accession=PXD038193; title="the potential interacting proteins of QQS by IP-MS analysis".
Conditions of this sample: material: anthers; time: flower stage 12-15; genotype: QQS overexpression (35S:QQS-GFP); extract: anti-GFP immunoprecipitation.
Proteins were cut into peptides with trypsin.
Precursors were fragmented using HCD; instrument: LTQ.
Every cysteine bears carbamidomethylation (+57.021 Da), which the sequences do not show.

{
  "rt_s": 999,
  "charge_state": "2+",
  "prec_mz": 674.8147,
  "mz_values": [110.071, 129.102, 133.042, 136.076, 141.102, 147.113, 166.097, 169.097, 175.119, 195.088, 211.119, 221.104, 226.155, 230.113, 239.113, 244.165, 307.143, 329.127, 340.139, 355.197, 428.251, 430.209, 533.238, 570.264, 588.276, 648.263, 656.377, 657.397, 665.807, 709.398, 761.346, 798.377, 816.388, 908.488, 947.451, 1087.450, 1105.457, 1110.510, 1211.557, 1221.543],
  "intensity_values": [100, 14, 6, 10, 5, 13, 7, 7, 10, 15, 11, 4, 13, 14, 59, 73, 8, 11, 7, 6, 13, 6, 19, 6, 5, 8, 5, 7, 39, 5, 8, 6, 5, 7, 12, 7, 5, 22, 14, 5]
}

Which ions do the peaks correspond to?
147.113 -> y1, 244.165 -> y2, 533.238 -> y4, 648.263 -> y5, 761.346 -> y6, 947.451 -> y8, 1110.510 -> y9, 1211.557 -> y10, 239.113 -> b2, 588.276 -> b5, 816.388 -> b7, 1105.457 -> b9, 129.102 -> y1-H2O, 226.155 -> y2-H2O, 355.197 -> y3-H2O, 221.104 -> b2-H2O, 570.264 -> b5-H2O, 798.377 -> b7-H2O, 1087.450 -> b9-H2O, 211.119 -> a2, 665.807 -> p-H2O 2+, 110.071 -> immonium H, 133.042 -> immonium C(cam), 136.076 -> immonium Y

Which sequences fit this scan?
HTYSVIDCEPK, 0.99

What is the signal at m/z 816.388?
For m/z 816.388, the assignment is b7: the first 7 residues (HTYSVID), charge 1+.

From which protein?
Gb|AAD26879.1 (Q9FG63), residues 107 to 117 (not unique: other genes encoding it, 2).